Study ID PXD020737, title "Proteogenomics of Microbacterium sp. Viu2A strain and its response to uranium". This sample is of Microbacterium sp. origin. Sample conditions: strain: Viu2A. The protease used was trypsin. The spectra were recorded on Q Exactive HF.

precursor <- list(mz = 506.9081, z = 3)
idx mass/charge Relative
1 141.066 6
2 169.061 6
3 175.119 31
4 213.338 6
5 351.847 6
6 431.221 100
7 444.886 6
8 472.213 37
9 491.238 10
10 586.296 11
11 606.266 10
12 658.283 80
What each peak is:
175.119 → y1 +R
491.238 → y4 +MNA
606.266 → y5 +D
431.221 → y7++ +VR
444.886 → y11+++
658.283 → b6
169.061 → b2-H2O
472.213 → int DAER
Match: ADAERDVRDMNAR (fairly confident)
Modified residues: none | Theoretical neutral mass: 1517.7005 Da | Error: +1.3 ppm | Measured neutral mass: 1517.702 Da | Order not fixed by the main ion series: A1-D2, A3-D6, V7-R8, M10-A12